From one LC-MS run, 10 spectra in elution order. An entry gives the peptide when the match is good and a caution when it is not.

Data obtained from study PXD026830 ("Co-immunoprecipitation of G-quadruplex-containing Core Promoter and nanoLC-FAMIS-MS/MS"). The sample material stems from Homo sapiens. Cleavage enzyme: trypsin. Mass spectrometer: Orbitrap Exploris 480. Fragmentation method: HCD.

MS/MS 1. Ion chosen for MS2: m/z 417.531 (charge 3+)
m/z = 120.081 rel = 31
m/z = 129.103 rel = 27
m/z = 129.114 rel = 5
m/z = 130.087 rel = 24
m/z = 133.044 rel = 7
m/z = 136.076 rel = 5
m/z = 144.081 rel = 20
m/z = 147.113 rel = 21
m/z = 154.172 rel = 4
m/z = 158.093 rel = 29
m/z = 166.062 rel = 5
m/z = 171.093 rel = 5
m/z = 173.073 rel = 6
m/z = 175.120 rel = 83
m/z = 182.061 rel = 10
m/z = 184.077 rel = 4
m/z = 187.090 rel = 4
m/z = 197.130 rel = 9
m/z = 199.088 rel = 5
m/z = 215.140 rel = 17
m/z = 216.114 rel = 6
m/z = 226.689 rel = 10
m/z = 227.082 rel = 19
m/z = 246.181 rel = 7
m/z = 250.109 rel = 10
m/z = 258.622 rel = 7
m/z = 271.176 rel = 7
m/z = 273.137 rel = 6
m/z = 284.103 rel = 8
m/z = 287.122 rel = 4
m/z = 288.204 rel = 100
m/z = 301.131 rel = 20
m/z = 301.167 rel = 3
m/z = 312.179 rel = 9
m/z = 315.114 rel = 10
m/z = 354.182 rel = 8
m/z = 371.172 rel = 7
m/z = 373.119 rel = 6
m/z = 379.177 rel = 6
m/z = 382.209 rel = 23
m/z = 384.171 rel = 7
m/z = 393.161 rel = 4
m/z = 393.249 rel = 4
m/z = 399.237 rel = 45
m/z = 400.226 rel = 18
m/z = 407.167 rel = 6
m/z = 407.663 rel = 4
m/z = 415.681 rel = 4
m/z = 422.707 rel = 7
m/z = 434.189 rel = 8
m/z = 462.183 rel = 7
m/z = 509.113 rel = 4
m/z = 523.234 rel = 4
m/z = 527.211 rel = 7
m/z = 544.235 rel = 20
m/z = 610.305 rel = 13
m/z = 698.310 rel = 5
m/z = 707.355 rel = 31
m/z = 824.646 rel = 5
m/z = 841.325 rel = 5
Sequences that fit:
- [Carbamidomethyl]-WYHPGC[Carbamidomethyl]FVK (0.65)
Peak labels: [(120.081, "immonium F"), (707.355, "y6"), (129.103, "y1-H2O"), (130.087, "y1-NH3"), (147.113, "y1"), (544.235, "b3"), (610.305, "y5"), (315.114, "internal-PGC[Carbamidomethyl]"), (197.130, "y3^2"), (354.182, "y6^2"), (133.044, "immonium C(cam)"), (246.181, "y2"), (422.707, "y7^2"), (462.183, "internal-PGC[Carbamidomethyl]F"), (407.167, "b2"), (379.177, "a2"), (216.114, "a1"), (698.310, "b5"), (136.076, "immonium Y"), (393.249, "y3")]

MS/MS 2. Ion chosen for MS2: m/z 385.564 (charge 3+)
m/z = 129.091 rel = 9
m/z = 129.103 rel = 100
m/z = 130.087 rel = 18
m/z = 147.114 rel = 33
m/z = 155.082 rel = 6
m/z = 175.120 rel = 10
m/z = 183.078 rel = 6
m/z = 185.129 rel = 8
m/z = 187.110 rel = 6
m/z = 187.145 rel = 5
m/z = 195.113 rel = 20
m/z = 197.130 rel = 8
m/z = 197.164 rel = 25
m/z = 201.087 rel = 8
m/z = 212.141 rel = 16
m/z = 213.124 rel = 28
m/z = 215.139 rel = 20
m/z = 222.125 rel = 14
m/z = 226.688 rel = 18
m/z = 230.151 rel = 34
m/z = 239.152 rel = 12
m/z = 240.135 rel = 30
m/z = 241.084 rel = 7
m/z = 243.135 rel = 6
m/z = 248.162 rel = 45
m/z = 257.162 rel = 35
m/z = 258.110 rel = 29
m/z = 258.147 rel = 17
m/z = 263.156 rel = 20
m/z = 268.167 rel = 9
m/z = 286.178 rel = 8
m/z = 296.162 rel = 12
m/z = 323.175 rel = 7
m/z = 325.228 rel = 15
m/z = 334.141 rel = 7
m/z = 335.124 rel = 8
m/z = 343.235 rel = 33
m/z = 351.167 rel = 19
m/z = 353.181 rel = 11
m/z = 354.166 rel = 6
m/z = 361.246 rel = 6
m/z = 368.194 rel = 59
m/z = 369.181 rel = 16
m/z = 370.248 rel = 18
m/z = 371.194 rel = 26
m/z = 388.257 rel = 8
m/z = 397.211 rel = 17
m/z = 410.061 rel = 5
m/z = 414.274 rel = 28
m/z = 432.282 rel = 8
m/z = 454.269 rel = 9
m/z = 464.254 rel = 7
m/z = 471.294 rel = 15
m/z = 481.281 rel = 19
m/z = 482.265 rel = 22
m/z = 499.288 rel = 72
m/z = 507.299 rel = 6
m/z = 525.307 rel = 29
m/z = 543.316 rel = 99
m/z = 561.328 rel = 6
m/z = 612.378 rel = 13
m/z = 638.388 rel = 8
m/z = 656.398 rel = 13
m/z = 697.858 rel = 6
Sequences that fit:
- KQELLE[Dehydrated]ALTK (0.65)
- KQELLEALT[Dehydrated]K (0.20)
The fragments leave the site open.
Peak labels under the best match: [(129.103, "y1-H2O"), (543.316, "y5"), (499.288, "b4"), (368.194, "b3-H2O"), (248.162, "y2"), (257.162, "b2"), (230.151, "y2-H2O"), (147.114, "y1"), (343.235, "y3-H2O"), (240.135, "b2-NH3"), (525.307, "y5-H2O"), (258.110, "internal-QE"), (414.274, "y4-H2O"), (371.194, "internal-QEL"), (482.265, "b4-NH3"), (263.156, "y5-H2O^2"), (215.139, "internal-LT"), (481.281, "b4-H2O"), (130.087, "y1-NH3"), (397.211, "internal-E[Dehydrated]ALT"), (369.181, "b3-NH3"), (471.294, "a4"), (656.398, "y6"), (612.378, "b5"), (239.152, "b2-H2O"), (296.162, "internal-LE[Dehydrated]A"), (353.181, "internal-QEL-H2O"), (268.167, "internal-ALT-H2O"), (454.269, "b8^2"), (197.130, "internal-LT-H2O"), (286.178, "internal-ALT"), (638.388, "y6-H2O"), (432.282, "y4"), (185.129, "internal-AL"), (361.246, "y3"), (155.082, "internal-E[Dehydrated]A-CO"), (243.135, "internal-EL"), (183.078, "internal-E[Dehydrated]A"), (187.145, "internal-LT-CO")]

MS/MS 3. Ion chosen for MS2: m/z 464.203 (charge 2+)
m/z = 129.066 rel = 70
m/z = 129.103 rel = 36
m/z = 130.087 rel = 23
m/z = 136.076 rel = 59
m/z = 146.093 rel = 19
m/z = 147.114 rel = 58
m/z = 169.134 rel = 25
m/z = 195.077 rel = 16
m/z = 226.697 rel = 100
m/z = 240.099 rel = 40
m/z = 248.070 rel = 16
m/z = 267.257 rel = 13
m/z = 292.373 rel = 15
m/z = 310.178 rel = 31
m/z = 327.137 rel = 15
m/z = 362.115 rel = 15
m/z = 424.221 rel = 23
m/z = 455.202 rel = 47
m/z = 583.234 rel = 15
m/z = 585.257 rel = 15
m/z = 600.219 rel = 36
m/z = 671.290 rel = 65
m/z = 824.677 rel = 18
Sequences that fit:
- QQSC[Carbamidomethyl]NYK (0.98)
Peak labels: [(671.290, "y5"), (136.076, "immonium Y"), (147.114, "y1"), (455.202, "precursor-H2O^2"), (240.099, "b2-NH3"), (600.219, "b5-H2O"), (129.103, "y1-H2O"), (310.178, "y2"), (130.087, "y1-NH3"), (424.221, "y3"), (248.070, "internal-SC[Carbamidomethyl]"), (362.115, "internal-SC[Carbamidomethyl]N"), (327.137, "y5-H2O^2")]

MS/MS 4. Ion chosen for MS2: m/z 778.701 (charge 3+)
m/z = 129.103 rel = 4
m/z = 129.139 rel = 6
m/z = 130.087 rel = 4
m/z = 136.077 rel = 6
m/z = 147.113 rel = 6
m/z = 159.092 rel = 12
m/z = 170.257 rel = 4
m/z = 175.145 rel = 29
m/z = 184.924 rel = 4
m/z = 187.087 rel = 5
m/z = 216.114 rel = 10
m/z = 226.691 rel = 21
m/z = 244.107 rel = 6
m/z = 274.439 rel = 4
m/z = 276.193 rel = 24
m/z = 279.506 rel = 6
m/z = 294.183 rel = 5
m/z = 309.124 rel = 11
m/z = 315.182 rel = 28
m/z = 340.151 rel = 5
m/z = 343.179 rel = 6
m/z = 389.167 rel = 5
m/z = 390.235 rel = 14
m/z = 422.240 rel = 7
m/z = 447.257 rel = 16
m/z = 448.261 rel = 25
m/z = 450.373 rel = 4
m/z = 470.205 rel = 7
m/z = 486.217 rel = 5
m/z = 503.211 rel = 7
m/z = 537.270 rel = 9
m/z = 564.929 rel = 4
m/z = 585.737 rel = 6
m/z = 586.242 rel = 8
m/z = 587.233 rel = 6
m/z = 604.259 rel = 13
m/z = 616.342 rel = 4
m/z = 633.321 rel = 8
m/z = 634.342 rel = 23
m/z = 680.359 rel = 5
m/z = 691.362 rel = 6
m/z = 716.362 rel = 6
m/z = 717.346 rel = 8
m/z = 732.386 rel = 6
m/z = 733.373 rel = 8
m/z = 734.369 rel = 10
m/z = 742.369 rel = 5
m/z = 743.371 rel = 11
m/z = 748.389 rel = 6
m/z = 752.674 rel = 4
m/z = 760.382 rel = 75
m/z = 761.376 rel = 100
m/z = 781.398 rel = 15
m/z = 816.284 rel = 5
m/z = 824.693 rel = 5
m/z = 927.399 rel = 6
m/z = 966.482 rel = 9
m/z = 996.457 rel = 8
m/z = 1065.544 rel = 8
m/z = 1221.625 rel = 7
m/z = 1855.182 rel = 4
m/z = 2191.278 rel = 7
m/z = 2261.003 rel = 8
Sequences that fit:
- [Carbamidomethyl]-WVC[Carbamidomethyl]VDC[Carbamidomethyl]VHGVVGQPLTC[Carbamidomethyl]YK (0.85)
Peak labels: [(315.182, "a2"), (781.398, "y6"), (159.092, "immonium W"), (216.114, "a1"), (966.482, "y8"), (1065.544, "y9"), (586.242, "b9^2+i"), (996.457, "y17^2"), (503.211, "b3"), (1221.625, "y11"), (470.205, "y3"), (585.737, "b9^2"), (136.077, "immonium Y"), (244.107, "b1"), (343.179, "b2"), (147.113, "y1"), (130.087, "y1-NH3"), (129.103, "y1-H2O")]

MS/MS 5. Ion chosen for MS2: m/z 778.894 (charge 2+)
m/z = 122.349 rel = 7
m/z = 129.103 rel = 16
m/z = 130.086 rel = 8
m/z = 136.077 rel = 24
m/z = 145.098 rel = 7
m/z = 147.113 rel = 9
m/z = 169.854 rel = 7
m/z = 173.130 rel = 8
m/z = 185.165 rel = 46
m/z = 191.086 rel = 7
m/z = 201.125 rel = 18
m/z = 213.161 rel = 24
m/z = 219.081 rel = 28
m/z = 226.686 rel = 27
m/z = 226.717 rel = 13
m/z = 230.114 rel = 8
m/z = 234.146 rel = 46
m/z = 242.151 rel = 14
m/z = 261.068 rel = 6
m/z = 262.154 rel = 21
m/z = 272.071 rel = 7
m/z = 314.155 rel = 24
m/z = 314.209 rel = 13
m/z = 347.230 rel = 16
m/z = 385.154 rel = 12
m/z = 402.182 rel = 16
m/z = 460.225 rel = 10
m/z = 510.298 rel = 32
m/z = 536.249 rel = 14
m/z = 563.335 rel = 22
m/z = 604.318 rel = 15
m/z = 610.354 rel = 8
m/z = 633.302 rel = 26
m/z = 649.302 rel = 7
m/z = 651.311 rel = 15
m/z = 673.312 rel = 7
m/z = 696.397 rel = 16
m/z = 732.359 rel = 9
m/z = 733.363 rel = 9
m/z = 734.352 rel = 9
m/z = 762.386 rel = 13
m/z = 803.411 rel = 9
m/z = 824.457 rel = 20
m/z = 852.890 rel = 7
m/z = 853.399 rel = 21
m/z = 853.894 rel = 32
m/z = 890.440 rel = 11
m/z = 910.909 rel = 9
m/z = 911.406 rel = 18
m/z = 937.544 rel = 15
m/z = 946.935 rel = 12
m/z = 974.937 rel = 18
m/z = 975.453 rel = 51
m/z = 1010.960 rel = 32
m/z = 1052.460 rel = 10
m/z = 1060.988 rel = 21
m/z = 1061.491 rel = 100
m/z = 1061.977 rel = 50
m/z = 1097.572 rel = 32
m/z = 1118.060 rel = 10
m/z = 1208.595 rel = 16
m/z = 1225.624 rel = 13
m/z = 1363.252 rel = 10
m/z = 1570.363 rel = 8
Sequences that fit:
- MSIQC[Carbamidomethyl]IQSVYISK (0.99)
Peak labels: [(234.146, "y2"), (510.298, "y4"), (1097.572, "y9"), (219.081, "b2"), (314.155, "b3-H2O"), (136.077, "immonium Y"), (824.457, "y7"), (1208.595, "y10-NH3"), (129.103, "y1-H2O"), (696.397, "y6"), (402.182, "internal-IQC[Carbamidomethyl]"), (347.230, "y3"), (937.544, "y8"), (604.318, "y10-H2O^2"), (1225.624, "y10"), (460.225, "b4"), (147.113, "y1"), (130.086, "y1-NH3"), (191.086, "a2")]

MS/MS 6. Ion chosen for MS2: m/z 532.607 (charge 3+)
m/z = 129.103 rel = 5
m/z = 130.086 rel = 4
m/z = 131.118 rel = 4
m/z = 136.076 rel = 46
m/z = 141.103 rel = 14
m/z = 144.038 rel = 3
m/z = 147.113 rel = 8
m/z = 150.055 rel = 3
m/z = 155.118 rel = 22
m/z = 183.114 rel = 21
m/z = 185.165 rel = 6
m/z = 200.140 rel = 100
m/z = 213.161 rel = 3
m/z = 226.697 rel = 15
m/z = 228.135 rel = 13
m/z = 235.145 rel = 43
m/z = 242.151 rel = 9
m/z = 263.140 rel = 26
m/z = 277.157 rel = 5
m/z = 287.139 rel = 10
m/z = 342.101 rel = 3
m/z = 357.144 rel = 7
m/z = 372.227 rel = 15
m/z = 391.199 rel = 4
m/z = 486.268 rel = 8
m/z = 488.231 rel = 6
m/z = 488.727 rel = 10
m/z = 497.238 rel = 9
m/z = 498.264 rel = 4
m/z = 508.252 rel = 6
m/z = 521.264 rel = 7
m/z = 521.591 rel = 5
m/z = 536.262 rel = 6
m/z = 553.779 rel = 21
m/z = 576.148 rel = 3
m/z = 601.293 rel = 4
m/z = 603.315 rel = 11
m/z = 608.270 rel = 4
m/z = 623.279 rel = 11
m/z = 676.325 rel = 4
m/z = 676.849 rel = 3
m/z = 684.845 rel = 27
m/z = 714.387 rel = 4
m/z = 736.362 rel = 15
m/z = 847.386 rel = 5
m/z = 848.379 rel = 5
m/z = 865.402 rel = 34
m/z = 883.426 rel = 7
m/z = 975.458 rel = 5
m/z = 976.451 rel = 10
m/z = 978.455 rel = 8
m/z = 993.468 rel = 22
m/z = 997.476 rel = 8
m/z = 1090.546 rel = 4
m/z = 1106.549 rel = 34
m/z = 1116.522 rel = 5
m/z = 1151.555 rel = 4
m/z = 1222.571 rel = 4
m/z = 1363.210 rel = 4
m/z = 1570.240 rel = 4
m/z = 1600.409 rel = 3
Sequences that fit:
- NIYVLQELDNPGAK and a sodium ion in place of a proton (+21.982 Da), position not fixed by the fragments (0.90)
Peak labels: [(200.140, "a2"), (136.076, "immonium Y"), (235.145, "internal-YV-CO"), (1106.549, "y10"), (865.402, "y8"), (684.845, "y12^2"), (263.140, "internal-YV"), (993.468, "y9"), (553.779, "y10^2"), (372.227, "y4"), (228.135, "b2"), (603.315, "y11^2"), (488.727, "y9-NH3^2"), (976.451, "y9-NH3"), (242.151, "internal-LQ"), (497.238, "y9^2"), (147.113, "y1"), (486.268, "y5"), (185.165, "internal-VL-CO"), (488.231, "y9-H2O^2"), (975.458, "y9-H2O"), (848.379, "y8-NH3"), (277.157, "internal-IY"), (129.103, "y1-H2O"), (847.386, "y8-H2O"), (391.199, "b3"), (676.325, "y12-NH3^2"), (601.293, "y6"), (714.387, "y7"), (130.086, "y1-NH3"), (213.161, "internal-VL")]

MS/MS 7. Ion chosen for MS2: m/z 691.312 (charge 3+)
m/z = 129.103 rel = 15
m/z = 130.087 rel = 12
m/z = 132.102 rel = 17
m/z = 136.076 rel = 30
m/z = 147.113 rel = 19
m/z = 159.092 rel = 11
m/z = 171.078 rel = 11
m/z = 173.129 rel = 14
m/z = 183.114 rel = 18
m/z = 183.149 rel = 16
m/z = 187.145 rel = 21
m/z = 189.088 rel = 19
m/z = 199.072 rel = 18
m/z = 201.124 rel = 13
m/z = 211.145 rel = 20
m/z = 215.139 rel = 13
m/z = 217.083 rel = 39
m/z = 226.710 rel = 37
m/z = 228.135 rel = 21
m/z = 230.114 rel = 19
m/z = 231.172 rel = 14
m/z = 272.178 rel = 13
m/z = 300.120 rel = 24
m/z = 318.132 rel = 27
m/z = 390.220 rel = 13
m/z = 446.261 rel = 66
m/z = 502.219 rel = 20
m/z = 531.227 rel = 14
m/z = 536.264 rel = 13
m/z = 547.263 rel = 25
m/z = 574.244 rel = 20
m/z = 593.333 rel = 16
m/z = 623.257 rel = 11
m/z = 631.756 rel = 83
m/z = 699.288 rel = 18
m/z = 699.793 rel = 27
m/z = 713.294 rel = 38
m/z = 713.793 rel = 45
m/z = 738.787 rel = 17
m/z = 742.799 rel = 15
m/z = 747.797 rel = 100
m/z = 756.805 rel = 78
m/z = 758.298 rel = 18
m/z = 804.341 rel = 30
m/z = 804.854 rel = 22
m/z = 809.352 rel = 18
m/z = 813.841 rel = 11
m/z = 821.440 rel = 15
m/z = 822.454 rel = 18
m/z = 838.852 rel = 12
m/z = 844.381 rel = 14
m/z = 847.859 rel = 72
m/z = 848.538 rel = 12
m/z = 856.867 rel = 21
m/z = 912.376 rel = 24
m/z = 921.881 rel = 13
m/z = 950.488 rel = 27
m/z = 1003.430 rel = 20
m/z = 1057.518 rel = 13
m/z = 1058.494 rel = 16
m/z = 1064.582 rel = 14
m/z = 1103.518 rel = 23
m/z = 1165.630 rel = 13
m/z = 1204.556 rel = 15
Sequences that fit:
- RFQDMMGHGSDYSLSEVL (0.99)
Peak labels: [(747.797, "b13-H2O^2"), (631.756, "b11^2"), (756.805, "b13^2"), (847.859, "b15-H2O^2"), (713.793, "b12^2+i"), (217.083, "internal-SE"), (713.294, "b12^2"), (136.076, "immonium Y"), (804.341, "b14-H2O^2"), (547.263, "b4"), (912.376, "b16-H2O^2"), (856.867, "b15^2"), (574.244, "b10^2"), (502.219, "b8^2"), (1003.430, "b8"), (189.088, "internal-SE-CO"), (199.072, "internal-SE-H2O"), (183.114, "internal-SL-H2O"), (809.352, "b6"), (132.102, "y1"), (173.129, "internal-SL-CO"), (231.172, "y2"), (201.124, "internal-SL"), (623.257, "b11-NH3^2")]

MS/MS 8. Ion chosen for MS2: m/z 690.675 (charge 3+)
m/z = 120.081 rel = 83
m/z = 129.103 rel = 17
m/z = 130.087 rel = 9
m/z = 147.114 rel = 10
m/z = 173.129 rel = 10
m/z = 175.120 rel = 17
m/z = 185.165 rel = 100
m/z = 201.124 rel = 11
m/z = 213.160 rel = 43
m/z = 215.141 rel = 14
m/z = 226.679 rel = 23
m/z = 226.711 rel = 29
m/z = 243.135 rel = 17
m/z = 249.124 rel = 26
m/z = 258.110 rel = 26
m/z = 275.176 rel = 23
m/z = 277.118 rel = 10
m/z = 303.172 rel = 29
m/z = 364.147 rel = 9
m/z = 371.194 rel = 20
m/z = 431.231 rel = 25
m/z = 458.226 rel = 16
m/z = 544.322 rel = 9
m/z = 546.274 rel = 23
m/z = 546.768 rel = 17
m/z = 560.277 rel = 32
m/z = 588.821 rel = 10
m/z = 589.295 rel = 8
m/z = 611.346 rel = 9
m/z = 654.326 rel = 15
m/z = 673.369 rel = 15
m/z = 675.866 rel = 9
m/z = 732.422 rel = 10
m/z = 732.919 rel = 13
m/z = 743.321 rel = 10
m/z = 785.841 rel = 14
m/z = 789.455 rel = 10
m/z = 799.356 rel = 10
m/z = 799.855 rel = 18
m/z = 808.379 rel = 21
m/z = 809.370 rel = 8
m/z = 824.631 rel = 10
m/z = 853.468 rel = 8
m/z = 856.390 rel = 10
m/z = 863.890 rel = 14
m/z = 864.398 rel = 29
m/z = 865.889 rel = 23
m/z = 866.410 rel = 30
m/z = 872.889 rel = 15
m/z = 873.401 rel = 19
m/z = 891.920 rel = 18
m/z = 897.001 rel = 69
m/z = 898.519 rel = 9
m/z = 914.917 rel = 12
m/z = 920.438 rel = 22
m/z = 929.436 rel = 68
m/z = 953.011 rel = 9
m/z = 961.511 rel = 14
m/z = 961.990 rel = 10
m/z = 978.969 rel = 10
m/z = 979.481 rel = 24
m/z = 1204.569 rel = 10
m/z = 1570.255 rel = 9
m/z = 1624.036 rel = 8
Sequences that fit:
- LVIELEELNLPDSC[Carbamidomethyl]FLK with a calcium ion in place of two protons (+37.947 Da) (unlocalised) (0.90)
Peak labels: [(185.165, "a2"), (120.081, "immonium F"), (929.436, "y15^2"), (213.160, "b2"), (866.410, "y7"), (864.398, "b7"), (979.481, "y8"), (920.438, "y15-H2O^2"), (808.379, "y13^2"), (799.855, "y13-NH3^2"), (129.103, "y1-H2O"), (243.135, "internal-IE"), (872.889, "y14^2"), (654.326, "y5"), (215.141, "internal-IE-CO"), (863.890, "y14-H2O^2"), (743.321, "y12-NH3^2"), (799.356, "y13-H2O^2"), (978.969, "y16^2"), (147.114, "y1"), (130.087, "y1-NH3")]

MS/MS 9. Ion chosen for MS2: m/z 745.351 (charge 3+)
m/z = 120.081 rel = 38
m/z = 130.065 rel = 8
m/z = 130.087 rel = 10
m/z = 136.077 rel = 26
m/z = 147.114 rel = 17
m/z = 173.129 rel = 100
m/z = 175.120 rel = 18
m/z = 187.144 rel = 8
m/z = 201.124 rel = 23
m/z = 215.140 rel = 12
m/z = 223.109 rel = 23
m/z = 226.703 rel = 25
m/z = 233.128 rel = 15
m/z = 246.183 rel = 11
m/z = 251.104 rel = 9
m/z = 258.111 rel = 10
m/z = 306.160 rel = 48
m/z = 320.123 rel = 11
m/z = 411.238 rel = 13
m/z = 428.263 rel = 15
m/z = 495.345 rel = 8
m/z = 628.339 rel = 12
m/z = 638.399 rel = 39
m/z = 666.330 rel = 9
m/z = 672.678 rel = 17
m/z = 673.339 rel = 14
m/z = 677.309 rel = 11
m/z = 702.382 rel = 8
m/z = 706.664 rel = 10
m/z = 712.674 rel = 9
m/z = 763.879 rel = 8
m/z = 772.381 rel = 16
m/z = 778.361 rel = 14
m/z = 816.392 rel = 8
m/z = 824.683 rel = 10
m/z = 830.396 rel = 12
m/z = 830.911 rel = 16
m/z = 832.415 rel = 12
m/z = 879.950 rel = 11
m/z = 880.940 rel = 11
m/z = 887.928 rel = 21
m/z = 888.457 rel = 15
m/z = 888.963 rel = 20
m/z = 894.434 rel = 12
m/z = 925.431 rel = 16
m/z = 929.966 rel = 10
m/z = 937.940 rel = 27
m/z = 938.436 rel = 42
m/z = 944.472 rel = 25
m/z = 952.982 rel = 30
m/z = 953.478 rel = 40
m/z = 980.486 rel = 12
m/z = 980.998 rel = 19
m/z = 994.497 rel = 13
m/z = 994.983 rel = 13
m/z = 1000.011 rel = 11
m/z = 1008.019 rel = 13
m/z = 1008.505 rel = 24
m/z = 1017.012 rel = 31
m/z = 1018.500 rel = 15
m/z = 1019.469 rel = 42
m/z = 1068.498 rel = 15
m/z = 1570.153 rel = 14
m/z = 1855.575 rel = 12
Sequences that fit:
- VPYTDDGLEAIIFTAQGDMR plus a sodium ion in place of a proton (+21.982 Da), site not determined (0.40)
Peak labels: [(306.160, "y2"), (938.436, "y17^2+i"), (1019.469, "y18^2"), (120.081, "immonium F"), (937.940, "y17^2"), (136.077, "immonium Y"), (175.120, "y1"), (772.381, "y14^2"), (925.431, "y8"), (778.361, "y7"), (677.309, "y6"), (763.879, "y14-NH3^2")]

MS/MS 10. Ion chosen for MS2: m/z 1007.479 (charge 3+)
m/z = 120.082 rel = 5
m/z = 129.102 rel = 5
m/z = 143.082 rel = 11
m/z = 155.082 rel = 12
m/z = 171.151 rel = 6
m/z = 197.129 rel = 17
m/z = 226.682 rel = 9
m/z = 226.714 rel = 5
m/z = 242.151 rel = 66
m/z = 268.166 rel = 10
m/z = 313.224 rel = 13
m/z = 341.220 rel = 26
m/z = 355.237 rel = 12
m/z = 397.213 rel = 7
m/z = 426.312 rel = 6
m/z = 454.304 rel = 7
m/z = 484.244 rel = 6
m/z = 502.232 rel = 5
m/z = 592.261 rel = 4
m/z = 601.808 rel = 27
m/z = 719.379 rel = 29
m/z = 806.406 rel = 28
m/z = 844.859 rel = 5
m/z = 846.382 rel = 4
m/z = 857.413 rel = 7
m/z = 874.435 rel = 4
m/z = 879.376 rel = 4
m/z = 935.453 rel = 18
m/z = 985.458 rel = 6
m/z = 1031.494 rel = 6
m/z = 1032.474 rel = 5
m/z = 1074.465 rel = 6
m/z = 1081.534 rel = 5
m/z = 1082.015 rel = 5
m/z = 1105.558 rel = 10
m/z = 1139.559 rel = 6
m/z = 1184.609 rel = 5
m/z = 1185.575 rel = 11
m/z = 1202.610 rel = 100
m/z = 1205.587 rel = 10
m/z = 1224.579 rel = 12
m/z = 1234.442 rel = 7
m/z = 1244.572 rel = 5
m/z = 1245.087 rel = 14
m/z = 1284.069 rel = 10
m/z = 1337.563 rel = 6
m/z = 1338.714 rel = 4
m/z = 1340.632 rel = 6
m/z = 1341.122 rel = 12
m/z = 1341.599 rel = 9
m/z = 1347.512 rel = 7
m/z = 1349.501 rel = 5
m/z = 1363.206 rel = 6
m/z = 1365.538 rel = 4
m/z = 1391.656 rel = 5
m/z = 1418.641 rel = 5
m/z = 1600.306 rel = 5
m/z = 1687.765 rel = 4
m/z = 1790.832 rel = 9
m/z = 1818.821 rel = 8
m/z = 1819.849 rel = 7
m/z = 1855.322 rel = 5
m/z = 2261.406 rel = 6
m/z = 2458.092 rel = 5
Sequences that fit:
- AAVVLC[Carbamidomethyl]MDVGFTMSNSIPGIESPFEQAK + a sodium ion in place of a proton (+21.982 Da) (site open) (0.40)
Peak labels: [(1202.610, "y11"), (242.151, "b3"), (719.379, "y6"), (806.406, "y7"), (601.808, "y11^2"), (341.220, "b4"), (935.453, "y8"), (313.224, "a4"), (155.082, "internal-PG"), (143.082, "b2"), (1185.575, "y11-NH3"), (1105.558, "y10"), (268.166, "internal-IPG"), (1284.069, "y23^2"), (1790.832, "a17"), (1818.821, "b17"), (397.213, "internal-PGIE"), (454.304, "b5"), (426.312, "a5"), (484.244, "internal-PGIES"), (129.102, "y1-H2O"), (502.232, "internal-PFEQ"), (1184.609, "y11-H2O"), (120.082, "immonium F")]